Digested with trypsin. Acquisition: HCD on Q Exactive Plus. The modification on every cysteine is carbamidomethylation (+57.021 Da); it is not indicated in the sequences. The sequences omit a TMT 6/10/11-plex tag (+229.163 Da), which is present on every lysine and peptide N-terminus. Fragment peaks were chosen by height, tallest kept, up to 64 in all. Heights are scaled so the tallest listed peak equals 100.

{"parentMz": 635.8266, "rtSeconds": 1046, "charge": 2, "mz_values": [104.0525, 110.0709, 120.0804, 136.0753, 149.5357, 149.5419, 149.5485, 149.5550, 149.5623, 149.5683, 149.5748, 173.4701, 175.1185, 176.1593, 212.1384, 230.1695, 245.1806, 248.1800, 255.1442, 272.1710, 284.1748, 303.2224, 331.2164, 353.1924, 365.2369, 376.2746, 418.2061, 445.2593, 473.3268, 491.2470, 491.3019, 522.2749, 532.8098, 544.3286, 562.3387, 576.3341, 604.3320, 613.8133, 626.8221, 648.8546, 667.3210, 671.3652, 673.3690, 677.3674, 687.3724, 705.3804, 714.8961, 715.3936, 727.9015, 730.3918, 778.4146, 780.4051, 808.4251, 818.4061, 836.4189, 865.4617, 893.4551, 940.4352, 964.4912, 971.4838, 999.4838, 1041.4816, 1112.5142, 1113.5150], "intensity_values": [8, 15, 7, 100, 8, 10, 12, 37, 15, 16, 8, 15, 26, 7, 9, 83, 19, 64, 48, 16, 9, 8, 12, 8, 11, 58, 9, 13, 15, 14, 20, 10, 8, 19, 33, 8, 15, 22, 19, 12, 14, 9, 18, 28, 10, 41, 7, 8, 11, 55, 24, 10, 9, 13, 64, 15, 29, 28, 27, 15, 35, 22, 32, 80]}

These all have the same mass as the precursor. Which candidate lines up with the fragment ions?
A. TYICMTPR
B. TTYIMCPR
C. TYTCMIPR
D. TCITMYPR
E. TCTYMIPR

The answer is D. The matched b and y ions number 5 for A, 5 for B, 5 for C, 11 for D and 7 for E.

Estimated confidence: 99%
Fragment ions: [(175.1185, "y1"), (272.1710, "y2"), (667.3210, "y5"), (780.4051, "y6"), (940.4352, "y7"), (331.2164, "b1"), (491.2470, "b2"), (604.3320, "b3"), (705.3804, "b4"), (836.4189, "b5"), (999.4838, "b6"), (255.1442, "y2-NH3"), (418.2061, "y3-NH3"), (687.3724, "b4-H2O"), (818.4061, "b5-H2O"), (303.2224, "a1"), (576.3341, "a3"), (808.4251, "a5"), (971.4838, "a6"), (626.8221, "precursor-H2O^2"), (104.0525, "imm. M"), (136.0753, "imm. Y"), (230.1695, "tag ion")]